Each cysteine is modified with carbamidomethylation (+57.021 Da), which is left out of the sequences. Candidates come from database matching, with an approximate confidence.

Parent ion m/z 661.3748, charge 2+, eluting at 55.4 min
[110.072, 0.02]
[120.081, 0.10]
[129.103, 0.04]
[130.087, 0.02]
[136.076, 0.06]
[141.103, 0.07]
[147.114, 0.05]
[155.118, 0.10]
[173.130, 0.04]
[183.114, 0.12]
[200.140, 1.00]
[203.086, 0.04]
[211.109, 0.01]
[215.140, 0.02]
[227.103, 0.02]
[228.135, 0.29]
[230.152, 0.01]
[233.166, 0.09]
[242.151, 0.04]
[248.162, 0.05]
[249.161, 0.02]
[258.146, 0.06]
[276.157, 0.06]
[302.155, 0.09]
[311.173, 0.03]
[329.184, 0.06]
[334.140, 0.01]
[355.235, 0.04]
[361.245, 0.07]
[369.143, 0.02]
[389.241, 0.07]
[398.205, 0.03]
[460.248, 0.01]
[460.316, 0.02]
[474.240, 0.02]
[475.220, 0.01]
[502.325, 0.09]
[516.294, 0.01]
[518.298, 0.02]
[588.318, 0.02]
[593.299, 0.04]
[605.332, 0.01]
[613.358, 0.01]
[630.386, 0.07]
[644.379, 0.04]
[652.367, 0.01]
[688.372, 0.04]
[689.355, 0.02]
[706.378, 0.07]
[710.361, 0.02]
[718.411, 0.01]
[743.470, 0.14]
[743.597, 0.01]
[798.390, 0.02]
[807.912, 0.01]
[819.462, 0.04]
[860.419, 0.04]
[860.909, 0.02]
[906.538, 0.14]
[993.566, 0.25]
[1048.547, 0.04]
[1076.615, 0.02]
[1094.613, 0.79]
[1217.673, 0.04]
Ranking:
1. NITSYLQLIEK, 99%
Elemental formula: C60H100N14O19
Calculated monoisotopic mass: 1320.7289 Da
Precursor mass error: +4.6 ppm
Explained intensity: 70%
Cleavages seen: 9 of 10
Organism: Homo sapiens
What each peak is: [(147.114, "y1"), (276.157, "y2"), (389.241, "y3"), (502.325, "y4"), (630.386, "y5"), (743.470, "y6"), (906.538, "y7"), (993.566, "y8"), (1094.613, "y9"), (228.135, "b2"), (329.184, "b3"), (129.103, "y1-H2O"), (130.087, "y1-NH3"), (258.146, "y2-H2O"), (613.358, "y5-NH3"), (211.109, "b2-NH3"), (311.173, "b3-H2O"), (398.205, "b4-H2O"), (200.140, "a2"), (652.367, "parent-H2O++"), (215.140, "IT internal"), (242.151, "LQ internal"), (355.235, "LQL internal"), (518.298, "YLQL internal"), (136.076, "immonium Y")]

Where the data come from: Biological source: Homo sapiens. Frag. method: HCD.